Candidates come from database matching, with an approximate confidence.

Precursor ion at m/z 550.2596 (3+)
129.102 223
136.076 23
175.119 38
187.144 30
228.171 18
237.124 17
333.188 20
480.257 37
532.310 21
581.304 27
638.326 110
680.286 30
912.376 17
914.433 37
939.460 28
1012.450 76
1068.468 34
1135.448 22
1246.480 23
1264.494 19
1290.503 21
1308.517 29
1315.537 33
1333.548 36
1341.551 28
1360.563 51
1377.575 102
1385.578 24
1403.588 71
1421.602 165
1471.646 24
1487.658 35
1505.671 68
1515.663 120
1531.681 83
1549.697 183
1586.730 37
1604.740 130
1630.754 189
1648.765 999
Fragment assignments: 136.076 [immonium Y], 175.119 [y1], 228.171 [b2], 333.188 [y3], 480.257 [y4], 581.304 [y5], 638.326 [y6], 1068.468 [b10], 1290.503 [y12-H2O], 1308.517 [y12], 1403.588 [y13-H2O], 1421.602 [y13], 1531.681 [y14-H2O], 1549.697 [y14], 1648.765 [precursor]
Best candidate: VKIEYAGPDGTFGTR plus a calcium ion in place of two protons (+37.947 Da), site not determined (high)
Source protein: Putative Surface associated S-layer protein (NCAV_0187, A0A2K5AP30); Precursor neutral mass: 1647.757 Da

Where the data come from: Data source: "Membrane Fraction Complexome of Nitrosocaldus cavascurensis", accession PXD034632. Biological source: Candidatus Nitrosocaldus cavascurensis. Sample details: material: cell membrane fraction; medium: freshwater medium with 1 mM ammonium chloride and 1 mM pyruvate; setting: bioreactor batch culture at 68 °C, pH 7.0; extract: n-dodecyl-beta-D-maltoside solubilized membrane proteins, blue-native PAGE gel bands. Digest: trypsin. Mass spectrometer used: Q Exactive HF. These are deconvoluted peaks, so an ion of higher charge, the precursor included, can appear at its 1+ m/z.